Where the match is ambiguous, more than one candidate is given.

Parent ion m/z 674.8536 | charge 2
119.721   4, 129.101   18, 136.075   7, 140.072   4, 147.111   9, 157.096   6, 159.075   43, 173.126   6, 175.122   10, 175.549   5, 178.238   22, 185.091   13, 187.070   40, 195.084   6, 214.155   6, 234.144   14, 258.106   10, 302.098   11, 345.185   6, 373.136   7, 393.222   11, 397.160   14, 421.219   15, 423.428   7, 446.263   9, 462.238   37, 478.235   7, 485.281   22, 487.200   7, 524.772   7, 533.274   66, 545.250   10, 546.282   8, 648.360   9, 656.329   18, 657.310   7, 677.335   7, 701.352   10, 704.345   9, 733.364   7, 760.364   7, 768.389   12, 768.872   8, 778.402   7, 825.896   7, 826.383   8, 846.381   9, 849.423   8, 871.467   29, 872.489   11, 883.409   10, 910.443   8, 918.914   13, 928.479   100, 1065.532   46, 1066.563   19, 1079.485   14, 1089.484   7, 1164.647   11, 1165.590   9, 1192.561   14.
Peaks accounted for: 175.122 y1, 485.281 y4, 701.352 y6, 871.467 y8, 928.479 y9, 1065.532 y10, 533.274 y10^2, 185.091 b2, 421.219 b4, 478.235 b5, 524.772 y10-NH3^2, 157.096 a2, 393.222 a4
Candidate peptides:
1. SPVHGGLSEPVNR: very strong
Theoretical neutral mass: 1347.6895 Da
Error: +2.3 ppm
Explained intensity: 39%
Cleavages seen: 7 of 12
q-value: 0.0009
Neutral mass: 1347.693 Da
Specificity: one end was not made by the enzyme
Stretches of unproven order: S1-P2, G6-L7, S8-E9, P10-N12

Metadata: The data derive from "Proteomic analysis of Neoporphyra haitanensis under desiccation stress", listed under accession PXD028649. Sample: Pyropia haitanensis. Freeze-dried thalli lysed in SDT buffer, acetone-precipitated, trypsin-digested, desalted; peptides fractionated and analysed by nano-LC (Easy-nLC 1200, PepMap C18) MS/MS on an Orbitrap Fusion Lumos; label-free quantification. Recorded for this sample: material: thalli; treatment: desiccation to 5% relative water content. Proteolysis was carried out with trypsin. Data were collected with HCD fragmentation on Orbitrap Fusion Lumos.